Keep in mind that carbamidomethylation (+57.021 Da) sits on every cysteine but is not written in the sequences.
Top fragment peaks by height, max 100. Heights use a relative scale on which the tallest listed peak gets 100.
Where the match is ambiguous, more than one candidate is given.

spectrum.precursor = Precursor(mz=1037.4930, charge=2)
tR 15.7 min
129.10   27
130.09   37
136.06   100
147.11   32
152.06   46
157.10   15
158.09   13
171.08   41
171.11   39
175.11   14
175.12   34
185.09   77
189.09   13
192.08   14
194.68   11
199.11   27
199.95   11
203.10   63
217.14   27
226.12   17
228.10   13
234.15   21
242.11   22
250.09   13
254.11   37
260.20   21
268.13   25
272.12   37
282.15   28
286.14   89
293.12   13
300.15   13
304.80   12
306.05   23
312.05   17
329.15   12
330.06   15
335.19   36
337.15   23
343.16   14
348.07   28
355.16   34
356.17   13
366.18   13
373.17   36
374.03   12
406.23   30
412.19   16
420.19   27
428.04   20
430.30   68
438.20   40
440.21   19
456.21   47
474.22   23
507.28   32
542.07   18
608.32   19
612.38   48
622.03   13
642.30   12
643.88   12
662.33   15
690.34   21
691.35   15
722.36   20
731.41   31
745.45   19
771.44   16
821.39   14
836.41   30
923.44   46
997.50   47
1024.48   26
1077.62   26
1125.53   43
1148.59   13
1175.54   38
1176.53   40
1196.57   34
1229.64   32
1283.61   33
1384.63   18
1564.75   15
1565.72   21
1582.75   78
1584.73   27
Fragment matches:
  147.11 y1 +K
  234.15 y2 +S
  335.19 y3 +T
  406.23 y4 +A
  507.28 y5 +T
  608.32 y6 +T
  722.36 y7 +N
  836.41 y8 +N
  923.44 y9 +S
  1024.48 y10 +T
  1125.53 y11 +T
  1196.57 y12 +A
  1283.61 y13 +S
  642.30 y13(2+)
  1384.63 y14 +T
  1582.75 y16 +PT
  203.10 b2 +TT
  690.34 b7
  129.10 y1-18
  130.09 y1-17
  1564.75 y16-18
  1565.72 y16-17
  185.09 b2-18
  286.14 b3-18
  373.17 b4-18
  474.22 b5-18
  175.11 a2
  282.15 int(TPT-18)
  300.15 int(TPT)
First choice: TTTSTPTTSATTSNNTTATSK - 99%
Mods: none | Calculated monoisotopic mass: 2072.9710 Da | Cleavages seen: 16 of 20 | Protein: Lipoprotein (nlpD, B4F222) | Position in protein: 227-247 | Organism: Proteus mirabilis | Observed mass: 2072.971 Da | Residues the ladder does not order: T3-T5, P6-T7

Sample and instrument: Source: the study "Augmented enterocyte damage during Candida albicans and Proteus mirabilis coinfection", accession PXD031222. The study covers Candida albicans and Proteus mirabilis HI4320. Conditions of this sample: strain: HI4320; medium: KBM cell culture medium; treatment: none (unconditioned medium); time: 5 h. Proteolytic enzyme: trypsin. Instrument used: Q Exactive HF.